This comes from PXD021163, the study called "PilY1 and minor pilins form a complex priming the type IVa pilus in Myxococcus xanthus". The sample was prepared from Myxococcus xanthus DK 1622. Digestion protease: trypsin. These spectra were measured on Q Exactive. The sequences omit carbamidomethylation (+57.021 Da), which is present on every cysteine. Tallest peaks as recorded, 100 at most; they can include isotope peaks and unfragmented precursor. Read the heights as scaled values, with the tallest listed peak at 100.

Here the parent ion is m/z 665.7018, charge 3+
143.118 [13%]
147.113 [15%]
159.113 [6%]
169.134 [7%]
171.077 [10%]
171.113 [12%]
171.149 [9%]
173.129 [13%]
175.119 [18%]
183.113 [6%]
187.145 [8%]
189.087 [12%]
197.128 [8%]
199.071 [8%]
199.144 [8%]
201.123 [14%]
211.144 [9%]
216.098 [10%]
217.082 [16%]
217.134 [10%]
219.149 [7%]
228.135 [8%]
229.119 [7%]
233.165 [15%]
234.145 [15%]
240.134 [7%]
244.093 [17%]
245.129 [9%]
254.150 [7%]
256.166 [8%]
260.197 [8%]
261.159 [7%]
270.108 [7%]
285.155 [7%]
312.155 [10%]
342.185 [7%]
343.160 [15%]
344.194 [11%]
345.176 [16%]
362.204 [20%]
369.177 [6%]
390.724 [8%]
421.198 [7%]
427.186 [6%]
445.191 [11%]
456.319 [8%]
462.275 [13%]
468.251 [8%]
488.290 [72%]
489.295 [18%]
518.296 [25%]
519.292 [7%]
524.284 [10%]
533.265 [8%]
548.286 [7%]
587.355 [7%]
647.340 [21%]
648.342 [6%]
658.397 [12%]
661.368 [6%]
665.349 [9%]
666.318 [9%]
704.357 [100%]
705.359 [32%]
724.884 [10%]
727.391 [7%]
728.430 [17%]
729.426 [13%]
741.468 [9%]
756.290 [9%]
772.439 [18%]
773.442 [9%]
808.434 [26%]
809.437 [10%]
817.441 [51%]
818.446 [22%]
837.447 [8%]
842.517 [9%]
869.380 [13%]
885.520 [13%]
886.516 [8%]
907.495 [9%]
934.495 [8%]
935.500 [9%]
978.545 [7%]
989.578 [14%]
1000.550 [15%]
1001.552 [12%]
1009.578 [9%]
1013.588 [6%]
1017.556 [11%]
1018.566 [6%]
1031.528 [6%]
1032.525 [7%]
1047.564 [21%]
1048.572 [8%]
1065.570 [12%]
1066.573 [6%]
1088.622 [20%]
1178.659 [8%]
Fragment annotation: 147.113 = y1; 233.165 = a2; 234.145 = y2; 244.093 = internal GEG; 261.159 = b2; 285.155 = internal GVQ; 343.160 = internal GEGV; 344.194 = y3-H2O; 345.176 = y3-NH3; 362.204 = y3; 518.296 = y5; 524.284 = b10-H2O(2+); 647.340 = y6; 648.342 = y6 isotope; 661.368 = b6; 704.357 = y7; 705.359 = y7 isotope; 808.434 = b7; 809.437 = b7 isotope; 817.441 = y8; 818.446 = y8 isotope; 907.495 = b8; 978.545 = b9; 1017.556 = y10; 1018.566 = y10 isotope; 1047.564 = b10-H2O; 1048.572 = b10-H2O isotope; 1065.570 = b10; 1066.573 = b10 isotope; 1178.659 = b11
First choice: IFKGSQFVASILGEGVQSK (99%)
Modifications: none
Calculated monoisotopic mass: 1994.0837 Da
Error: -0.1 ppm
Intensity explained: 42%
Bonds covered: 13 of 18
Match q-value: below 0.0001
Source protein: Glutamine synthetase (glnA, Q1DDV0)
Location: 421-439
Neutral mass: 1994.084 Da